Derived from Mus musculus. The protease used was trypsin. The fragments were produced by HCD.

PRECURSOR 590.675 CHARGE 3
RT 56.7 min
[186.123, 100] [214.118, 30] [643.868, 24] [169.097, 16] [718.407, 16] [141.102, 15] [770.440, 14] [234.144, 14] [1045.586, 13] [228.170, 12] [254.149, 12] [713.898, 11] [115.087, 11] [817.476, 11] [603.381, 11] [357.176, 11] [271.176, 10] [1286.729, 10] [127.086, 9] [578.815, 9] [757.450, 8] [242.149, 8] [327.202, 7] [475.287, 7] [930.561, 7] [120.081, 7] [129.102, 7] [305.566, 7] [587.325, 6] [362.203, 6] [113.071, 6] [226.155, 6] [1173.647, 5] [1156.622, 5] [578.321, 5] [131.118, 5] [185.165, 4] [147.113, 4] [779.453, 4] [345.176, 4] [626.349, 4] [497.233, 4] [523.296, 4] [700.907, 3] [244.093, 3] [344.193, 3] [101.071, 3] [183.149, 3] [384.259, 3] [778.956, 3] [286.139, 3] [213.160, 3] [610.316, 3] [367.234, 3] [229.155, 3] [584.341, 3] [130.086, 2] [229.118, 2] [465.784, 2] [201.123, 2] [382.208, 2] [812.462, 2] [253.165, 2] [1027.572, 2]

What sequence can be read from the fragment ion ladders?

Neutral mass 1769.003 Da (precursor m/z 590.675, 3+).

The y ions, taken from the C-terminus, build up from water plus a proton (19.018):
y1 147.113: +128.095 = K
y2 234.144: +87.031 = S
y3 362.203: +128.059 = Q
y4 475.287: +113.084 = L/I
y5 603.381: +128.094 = K
y6 718.407: +115.026 = D
y7 817.476: +99.069 = V
y8 930.561: +113.085 = L/I
y9 1045.586: +115.025 = D
y10 1173.647: +128.061 = Q
y11 1286.729: +113.082 = L/I
From the end of the y ladder to the whole peptide (MH+): 483.28 = a stretch that the mass alone does not identify

b ladder (N-terminus first), start = proton (1.007):
b2 214.118: +213.111 = a gap that fits G + R, or N + V (order open)
b3 327.202: +113.084 = L/I

Given the precursor mass, the b ion at 327.202 and the y ion at 1286.729 break bonds that are 157.09 apart: R(+0.98)

Sequence with mass gaps: {213.111}LR[+0.9840]LQDLVDKLQSK. L stands for leucine or isoleucine, which have the same mass.

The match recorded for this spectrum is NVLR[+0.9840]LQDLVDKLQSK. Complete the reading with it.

Gap 213.111 -> NV (213.111)
Its calculated mass is 1769.005 Da, and the precursor gives 1769.003.

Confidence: 0.90
Matched peaks: 186.123 a2, 214.118 b2, 643.868 y11(2+), 718.407 y6, 770.440 y13-NH3(2+), 234.144 y2, 1045.586 y9, 713.898 y12-NH3(2+), 817.476 y7, 603.381 y5, 357.176 internal-LQD, 271.176 internal-LR[+0.9840], 1286.729 y11, 578.815 y10-NH3(2+), 242.149 internal-LQ, 327.202 b3, 475.287 y4, 930.561 y8, 129.102 y1-H2O, 587.325 y10(2+), 362.203 y3, 1173.647 y10, 1156.622 y10-NH3, 578.321 y10-H2O(2+), 185.165 internal-VL-CO, 147.113 y1, 779.453 y13(2+) isotope, 345.176 y3-NH3, 523.296 y9(2+), 244.093 internal-QD, 344.193 y3-H2O, 101.071 Q immonium, 384.259 internal-LR[+0.9840]L, 778.956 y13(2+), 213.160 internal-VL, 130.086 y1-NH3, 229.118 internal-DL, 465.784 y8(2+), 201.123 internal-DL-CO, 812.462 b14(2+), 1027.572 y9-H2O